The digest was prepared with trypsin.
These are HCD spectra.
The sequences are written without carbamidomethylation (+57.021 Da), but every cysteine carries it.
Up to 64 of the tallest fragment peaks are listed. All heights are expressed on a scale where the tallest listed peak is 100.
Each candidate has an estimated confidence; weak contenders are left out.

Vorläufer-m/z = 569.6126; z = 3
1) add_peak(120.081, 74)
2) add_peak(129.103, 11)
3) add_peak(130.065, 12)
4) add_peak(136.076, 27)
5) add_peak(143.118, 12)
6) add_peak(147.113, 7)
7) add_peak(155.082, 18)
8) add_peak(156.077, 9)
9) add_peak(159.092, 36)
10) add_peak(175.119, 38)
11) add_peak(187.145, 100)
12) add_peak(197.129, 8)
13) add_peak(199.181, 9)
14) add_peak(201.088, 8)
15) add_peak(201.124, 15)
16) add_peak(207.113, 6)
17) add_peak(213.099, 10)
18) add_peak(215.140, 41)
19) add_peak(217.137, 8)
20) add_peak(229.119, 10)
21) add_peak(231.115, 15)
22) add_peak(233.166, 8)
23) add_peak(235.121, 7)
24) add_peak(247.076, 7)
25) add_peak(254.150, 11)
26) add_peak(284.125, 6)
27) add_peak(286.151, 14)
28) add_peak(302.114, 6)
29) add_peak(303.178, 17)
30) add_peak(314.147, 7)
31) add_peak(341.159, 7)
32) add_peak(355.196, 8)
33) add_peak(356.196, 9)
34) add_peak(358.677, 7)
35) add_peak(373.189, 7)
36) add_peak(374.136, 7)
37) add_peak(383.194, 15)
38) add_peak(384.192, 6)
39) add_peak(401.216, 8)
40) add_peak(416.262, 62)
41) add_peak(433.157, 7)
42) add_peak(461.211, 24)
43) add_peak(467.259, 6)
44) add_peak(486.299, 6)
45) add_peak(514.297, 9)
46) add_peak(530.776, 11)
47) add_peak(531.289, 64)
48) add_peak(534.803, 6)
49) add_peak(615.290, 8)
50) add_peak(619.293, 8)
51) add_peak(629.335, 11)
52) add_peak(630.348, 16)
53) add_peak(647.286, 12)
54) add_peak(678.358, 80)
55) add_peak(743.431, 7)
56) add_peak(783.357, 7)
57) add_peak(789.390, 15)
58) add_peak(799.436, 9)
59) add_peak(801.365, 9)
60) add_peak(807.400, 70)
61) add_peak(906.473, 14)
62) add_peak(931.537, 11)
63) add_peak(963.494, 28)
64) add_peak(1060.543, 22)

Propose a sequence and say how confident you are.
TLMDWPGVEFDLQR (confident)

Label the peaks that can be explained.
{"120.081": "Imm-F", "155.082": "int(PG)", "159.092": "Imm-W", "175.119": "y1", "187.145": "a2", "197.129": "b2-18", "201.124": "int(VE-28)", "215.140": "b2", "229.119": "int(VE)", "247.076": "int(MD)", "254.150": "int(PGV)", "286.151": "y2-17", "302.114": "int(DW)", "303.178": "y2", "341.159": "int(WPG)", "383.194": "int(PGVE)", "416.262": "y3", "433.157": "int(MDW)", "461.211": "b4", "530.776": "y9(2+)", "531.289": "y4", "619.293": "a5", "647.286": "b5", "678.358": "y5", "783.357": "b7-18", "789.390": "y6-18", "801.365": "b7", "807.400": "y6", "906.473": "y7", "963.494": "y8", "1060.543": "y9"}

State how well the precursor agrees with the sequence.
Compared with the calculated m/z (569.6117), the error amounts to +1.5 ppm.

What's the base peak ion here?
For m/z 187.145, the assignment is a2: the first 2 residues (TL), charge 1+, minus CO.